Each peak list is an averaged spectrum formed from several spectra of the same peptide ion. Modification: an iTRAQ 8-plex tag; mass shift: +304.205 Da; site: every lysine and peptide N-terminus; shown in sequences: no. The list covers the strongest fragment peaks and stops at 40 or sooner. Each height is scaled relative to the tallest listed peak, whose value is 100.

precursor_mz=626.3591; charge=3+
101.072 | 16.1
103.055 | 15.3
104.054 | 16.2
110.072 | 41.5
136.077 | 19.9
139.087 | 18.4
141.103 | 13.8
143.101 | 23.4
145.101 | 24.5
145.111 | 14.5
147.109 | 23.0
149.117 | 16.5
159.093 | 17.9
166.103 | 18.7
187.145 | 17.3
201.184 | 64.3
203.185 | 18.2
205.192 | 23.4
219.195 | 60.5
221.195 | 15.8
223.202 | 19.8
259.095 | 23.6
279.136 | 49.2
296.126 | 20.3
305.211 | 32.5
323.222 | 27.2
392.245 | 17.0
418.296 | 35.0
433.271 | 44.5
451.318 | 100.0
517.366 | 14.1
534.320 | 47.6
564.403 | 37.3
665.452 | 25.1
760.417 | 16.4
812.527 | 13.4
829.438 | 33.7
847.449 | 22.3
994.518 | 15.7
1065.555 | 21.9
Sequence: QTPESFAFTLK 99%
Modifications: only the fixed ones
Molecular formula: C73[13C]14H137N19[15N]2O24
Monoisotopic mass: 1876.0556 Da
Bond coverage: 9 of 10
Taxon: Escherichia coli
Order not fixed by the main ion series: P3-E4
Assignments: immonium Q (101.072) | cleaved tag (305.211) | b1 (433.271) | y1 (451.318) | b2 (534.320) | y2 (564.403) | y3 (665.452) | b4 (760.417) | y4 (812.527) | b5-18 (829.438) | b5 (847.449) | b6 (994.518) | b7 (1065.555)

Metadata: The sample material stems from Escherichia coli. The data were collected using HCD fragmentation.